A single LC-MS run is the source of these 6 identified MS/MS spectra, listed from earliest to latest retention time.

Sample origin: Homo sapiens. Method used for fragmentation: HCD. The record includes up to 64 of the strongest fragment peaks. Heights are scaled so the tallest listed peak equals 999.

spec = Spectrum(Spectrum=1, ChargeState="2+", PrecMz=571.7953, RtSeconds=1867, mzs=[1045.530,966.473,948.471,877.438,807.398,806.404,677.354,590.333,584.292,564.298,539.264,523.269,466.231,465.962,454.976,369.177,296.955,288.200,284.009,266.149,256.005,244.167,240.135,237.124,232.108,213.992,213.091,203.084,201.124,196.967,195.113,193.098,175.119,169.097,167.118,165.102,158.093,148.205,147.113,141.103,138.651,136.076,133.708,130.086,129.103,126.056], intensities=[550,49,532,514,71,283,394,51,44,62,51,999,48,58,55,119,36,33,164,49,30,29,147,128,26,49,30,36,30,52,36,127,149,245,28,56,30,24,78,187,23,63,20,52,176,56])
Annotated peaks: 523.269 = y10^2, 1045.530 = y10, 948.471 = y9, 877.438 = y8, 677.354 = y6, 806.404 = y7, 169.097 = internal-PA, 141.103 = internal-PA-CO, 175.119 = y1, 240.135 = internal-PAA, 369.177 = internal-PAAE, 590.333 = y5, 266.149 = b3, 466.231 = b5, 195.113 = b2, 288.200 = y2, 201.124 = internal-SL, 158.093 = y1-NH3, 167.118 = a2
Sequence: PPAAESQSSLR
Estimated probability: 99%
Mods: none

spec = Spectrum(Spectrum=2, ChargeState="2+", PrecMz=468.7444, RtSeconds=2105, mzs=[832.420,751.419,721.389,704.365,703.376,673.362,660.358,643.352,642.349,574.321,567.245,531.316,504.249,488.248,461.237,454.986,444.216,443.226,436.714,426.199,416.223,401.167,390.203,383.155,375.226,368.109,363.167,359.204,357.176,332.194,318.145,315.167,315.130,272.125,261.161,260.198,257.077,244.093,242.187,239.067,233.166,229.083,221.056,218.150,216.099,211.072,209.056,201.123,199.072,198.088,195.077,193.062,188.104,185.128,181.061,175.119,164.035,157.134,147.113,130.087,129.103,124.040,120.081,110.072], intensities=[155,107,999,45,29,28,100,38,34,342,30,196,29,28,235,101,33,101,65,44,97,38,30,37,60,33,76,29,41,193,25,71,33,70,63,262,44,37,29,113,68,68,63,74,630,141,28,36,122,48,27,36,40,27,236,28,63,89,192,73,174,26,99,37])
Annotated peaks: 721.389 = y6, 216.099 = b2, 574.321 = y5, 461.237 = y4, 332.194 = y3, 147.113 = y1, 129.103 = y1-H2O, 832.420 = y7-NH3, 199.072 = b2-NH3, 443.226 = y4-H2O, 120.081 = immonium F, 416.223 = y7-H2O^2, 363.167 = b3, 218.150 = y2, 130.087 = y1-NH3, 315.167 = y3-NH3, 233.166 = internal-FL-CO, 261.161 = internal-FL, 198.088 = b2-H2O, 704.365 = y6-NH3, 357.176 = internal-LEN, 188.104 = a2, 244.093 = internal-EN, 201.123 = y2-NH3, 315.130 = internal-ENA, 390.203 = internal-FLE, 703.376 = y6-H2O, 504.249 = internal-FLEN
Sequence: SQFLENAK
Estimated probability: 99%
Mods: none

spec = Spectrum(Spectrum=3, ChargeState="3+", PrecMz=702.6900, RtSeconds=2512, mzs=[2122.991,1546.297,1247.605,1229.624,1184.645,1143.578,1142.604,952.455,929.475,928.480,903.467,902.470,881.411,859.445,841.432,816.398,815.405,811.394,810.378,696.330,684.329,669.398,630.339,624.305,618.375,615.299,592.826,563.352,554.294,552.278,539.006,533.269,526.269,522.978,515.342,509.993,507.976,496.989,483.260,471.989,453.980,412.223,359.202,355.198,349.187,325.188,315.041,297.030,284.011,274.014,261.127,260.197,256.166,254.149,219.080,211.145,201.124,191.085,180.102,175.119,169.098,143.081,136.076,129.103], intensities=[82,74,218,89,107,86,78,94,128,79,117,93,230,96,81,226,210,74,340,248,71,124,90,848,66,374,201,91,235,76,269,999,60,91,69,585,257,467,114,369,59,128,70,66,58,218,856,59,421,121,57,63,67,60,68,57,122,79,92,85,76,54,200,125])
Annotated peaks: 533.269 = y5, 624.305 = y12^2, 615.299 = y12-H2O^2, 810.378 = y7, 696.330 = y6, 881.411 = y8, 1247.605 = y12, 325.188 = b4-H2O, 136.076 = immonium Y, 859.445 = b10, 952.455 = y9, 175.119 = y1, 841.432 = b10-H2O, 552.278 = internal-PPTAAN, 256.166 = b3, 349.187 = y3, 143.081 = b2
Sequence: AALSLTGSGTPPTAANYPSSSR
Estimated probability: 90%
Mods: none

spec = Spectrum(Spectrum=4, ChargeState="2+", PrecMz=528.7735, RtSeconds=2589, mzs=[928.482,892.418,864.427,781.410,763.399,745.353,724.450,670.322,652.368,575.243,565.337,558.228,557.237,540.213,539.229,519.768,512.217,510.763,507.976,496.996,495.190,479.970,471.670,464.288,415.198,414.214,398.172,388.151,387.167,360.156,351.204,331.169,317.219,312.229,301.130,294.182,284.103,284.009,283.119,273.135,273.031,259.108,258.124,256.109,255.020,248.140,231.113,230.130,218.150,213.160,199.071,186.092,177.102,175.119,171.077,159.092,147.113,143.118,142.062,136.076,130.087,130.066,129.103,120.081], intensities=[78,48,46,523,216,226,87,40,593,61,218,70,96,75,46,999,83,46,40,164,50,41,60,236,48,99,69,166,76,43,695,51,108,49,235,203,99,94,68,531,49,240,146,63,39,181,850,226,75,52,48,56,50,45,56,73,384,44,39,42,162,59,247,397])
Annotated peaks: 519.768 = prec-H2O^2, 351.204 = y3, 652.368 = y6, 781.410 = y7, 120.081 = immonium F, 147.113 = y1, 129.103 = y1-H2O, 259.108 = b2-NH3, 464.288 = y4, 745.353 = b7-H2O, 565.337 = y5, 763.399 = y7-H2O, 294.182 = y2, 248.140 = a2, 388.151 = b3-NH3, 130.087 = y1-NH3, 258.124 = b2-H2O, 928.482 = y8, 387.167 = b3-H2O, 575.243 = b5-H2O, 892.418 = b8-H2O
Sequence: QFESTIGFK
Estimated probability: 99%
Mods: none

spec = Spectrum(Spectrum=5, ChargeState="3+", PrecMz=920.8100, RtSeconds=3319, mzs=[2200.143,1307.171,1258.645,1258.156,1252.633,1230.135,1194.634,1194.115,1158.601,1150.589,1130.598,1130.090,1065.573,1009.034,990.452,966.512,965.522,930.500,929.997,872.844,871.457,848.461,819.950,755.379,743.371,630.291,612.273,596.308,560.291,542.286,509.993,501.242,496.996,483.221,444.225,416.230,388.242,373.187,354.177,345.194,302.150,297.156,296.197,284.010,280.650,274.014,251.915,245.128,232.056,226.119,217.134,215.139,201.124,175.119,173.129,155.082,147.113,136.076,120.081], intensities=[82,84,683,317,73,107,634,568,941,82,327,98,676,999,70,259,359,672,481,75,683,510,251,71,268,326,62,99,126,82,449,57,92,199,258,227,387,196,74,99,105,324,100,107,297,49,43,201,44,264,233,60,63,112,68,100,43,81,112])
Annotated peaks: 1009.034 = y20^2, 1158.601 = y23^2, 871.457 = y27^3, 1065.573 = y21^2, 930.500 = y18^2+i, 1194.115 = y24^2, 848.461 = y17^2, 929.997 = y18^2, 388.242 = y3, 965.522 = y19^2, 1130.598 = y22^2+i, 630.291 = b7, 297.156 = internal-PGAA, 1258.156 = y26^2, 280.650 = y5^2, 743.371 = b8, 226.119 = internal-PGA, 444.225 = b5, 819.950 = y16^2, 217.134 = a2, 416.230 = a5, 245.128 = b2, 483.221 = internal-PGAAGE, 373.187 = b4, 560.291 = y5, 175.119 = y1, 120.081 = immonium F, 302.150 = b3, 155.082 = internal-PG, 345.194 = a4, 1130.090 = y22^2, 542.286 = y5-H2O, 2200.143 = b23, 136.076 = immonium Y, 354.177 = internal-PGAAG, 173.129 = internal-IS-CO, 201.124 = internal-IS, 612.273 = b7-H2O, 501.242 = b6
Sequence: FPGAAGEISAYGPGLVSIAVVQDGDGRR isolated at M+1
Estimated probability: 90%
Mods: none

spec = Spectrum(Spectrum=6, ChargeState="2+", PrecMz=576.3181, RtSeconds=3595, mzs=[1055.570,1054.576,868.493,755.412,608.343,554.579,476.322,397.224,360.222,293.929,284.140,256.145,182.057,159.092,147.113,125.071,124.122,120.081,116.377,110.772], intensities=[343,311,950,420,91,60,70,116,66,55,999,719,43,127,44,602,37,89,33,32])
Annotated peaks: 284.140 = b2, 868.493 = y7, 256.145 = a2, 755.412 = y6, 1055.570 = y8+i, 1054.576 = y8, 159.092 = immonium W, 397.224 = b3, 608.343 = y5, 120.081 = immonium F, 360.222 = y3, 147.113 = y1
Sequence: PWLFTFNVK
Estimated probability: 99%
Mods: none